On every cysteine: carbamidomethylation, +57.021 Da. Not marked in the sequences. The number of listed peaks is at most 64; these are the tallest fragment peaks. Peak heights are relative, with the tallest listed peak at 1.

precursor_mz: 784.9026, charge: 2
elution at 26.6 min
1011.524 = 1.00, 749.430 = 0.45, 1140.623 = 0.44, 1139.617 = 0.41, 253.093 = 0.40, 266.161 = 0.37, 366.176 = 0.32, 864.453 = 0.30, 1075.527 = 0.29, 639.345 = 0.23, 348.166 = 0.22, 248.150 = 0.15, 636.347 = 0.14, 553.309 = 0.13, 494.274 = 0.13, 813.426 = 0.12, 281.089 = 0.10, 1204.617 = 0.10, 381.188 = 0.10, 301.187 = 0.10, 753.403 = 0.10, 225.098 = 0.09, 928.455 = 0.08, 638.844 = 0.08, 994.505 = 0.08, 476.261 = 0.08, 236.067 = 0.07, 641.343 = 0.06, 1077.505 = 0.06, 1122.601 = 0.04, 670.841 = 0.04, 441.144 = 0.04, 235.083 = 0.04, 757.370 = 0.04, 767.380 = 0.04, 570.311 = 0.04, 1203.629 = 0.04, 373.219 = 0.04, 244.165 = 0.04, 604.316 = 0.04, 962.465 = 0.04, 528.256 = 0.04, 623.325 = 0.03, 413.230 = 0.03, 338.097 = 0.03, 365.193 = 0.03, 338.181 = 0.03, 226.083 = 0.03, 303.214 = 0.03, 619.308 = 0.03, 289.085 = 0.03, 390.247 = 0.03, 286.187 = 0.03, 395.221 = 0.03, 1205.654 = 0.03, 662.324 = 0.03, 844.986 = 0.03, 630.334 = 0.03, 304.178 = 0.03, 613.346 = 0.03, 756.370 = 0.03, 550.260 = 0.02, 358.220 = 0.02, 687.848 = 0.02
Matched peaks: y2 = 303.214, y3 = 390.247, y4 = 553.309, y6 = 813.426, y7 = 928.455, y8 = 1075.527, y9 = 1203.629, y10++ = 670.841, b3 = 366.176, b4 = 494.274, b5 = 641.343, b6 = 756.370, y2-NH3 = 286.187, y3-NH3 = 373.219, y5-CH4SO = 636.347, y6-CH4SO = 749.430, y7-CH4SO = 864.453, y8-CH4SO = 1011.524, y9-CH4SO = 1139.617, y10-CH4SO++ = 638.844, y10-NH3++ = 662.324, b3-H2O = 348.166, b4-H2O = 476.261, b5-H2O = 623.325, a3 = 338.181, a5 = 613.346, internal DHK = 381.188, internal HKF = 413.230, internal DHKF = 528.256, y9-CH4SO 13C = 1140.623
Suggested sequence: IDHKFDLM(ox)YSKR
Conf.: almost certain
Molecular formula: C70H109N19O20S
Error: +5.7 ppm
Bond coverage: 8 of 11
Measured neutral mass: 1567.791 Da

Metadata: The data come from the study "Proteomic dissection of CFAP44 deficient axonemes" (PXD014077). Sample source (organism): Leishmania mexicana MHOM/GT/2001/U1103. The enzyme used for digestion was trypsin. The mass spectrometer used was Q Exactive, with HCD as the fragmentation method.